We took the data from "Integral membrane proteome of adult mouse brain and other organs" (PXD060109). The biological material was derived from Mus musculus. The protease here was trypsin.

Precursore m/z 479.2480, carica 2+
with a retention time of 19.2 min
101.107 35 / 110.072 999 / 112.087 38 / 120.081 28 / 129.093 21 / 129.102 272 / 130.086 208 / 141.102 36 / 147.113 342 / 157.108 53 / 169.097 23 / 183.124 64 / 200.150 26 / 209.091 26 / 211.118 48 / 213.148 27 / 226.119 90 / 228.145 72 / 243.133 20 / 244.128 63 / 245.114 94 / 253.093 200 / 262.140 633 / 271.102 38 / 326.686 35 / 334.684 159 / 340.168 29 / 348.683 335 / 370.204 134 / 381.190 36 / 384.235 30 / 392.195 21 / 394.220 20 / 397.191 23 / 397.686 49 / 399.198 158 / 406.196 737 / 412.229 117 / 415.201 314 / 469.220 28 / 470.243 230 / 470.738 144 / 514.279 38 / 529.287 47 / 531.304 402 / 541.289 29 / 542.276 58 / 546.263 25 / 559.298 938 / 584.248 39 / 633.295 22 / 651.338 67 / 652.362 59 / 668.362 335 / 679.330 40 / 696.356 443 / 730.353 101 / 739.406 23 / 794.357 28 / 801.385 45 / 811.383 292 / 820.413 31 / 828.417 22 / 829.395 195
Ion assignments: 147.113 y(1) +K, 262.140 y(2) +D, 399.198 y(3) +H, 546.263 y(4) +F, 633.295 y(5) +S, 730.353 y(6) +P, 801.385 y(7) +A, 228.145 b(2) +RA, 412.229 b(4) +PS, 559.298 b(5) +F, 696.356 b(6) +H, 348.683 b(6)^2+, 811.383 b(7) +D, 406.196 b(7)^2+, 129.102 y(1)-18, 130.086 y(1)-17, 244.128 y(2)-18, 245.114 y(2)-17, 381.190 y(3)-18, 392.195 y(7)-18^2+, 211.118 b(2)-17, 394.220 b(4)-18, 541.289 b(5)-18, 542.276 b(5)-17, 679.330 b(6)-17, 340.168 b(6)-17^2+, 794.357 b(7)-17, 397.191 b(7)-18^2+, 397.686 b(7)-17^2+, 200.150 a(2), 384.235 a(4), 531.304 a(5), 668.362 a(6), 470.243 p-18^2+, 470.738 p-17^2+, 141.102 internal AP-28, 169.097 internal AP, 253.093 internal HD, 469.220 internal PSFH, 584.248 internal PSFHD, 101.107 imm. K, 110.072 imm. H, 112.087 imm. R-17, 120.081 imm. F
Peptide candidates:
* RAPSFHDK [almost certain]
Monoisotopic mass: 956.4828 Da
Precursor mass error: -1.4 ppm
Explained intensity: 84%
Bonds covered: 7 of 7
Protein's organism: Mus musculus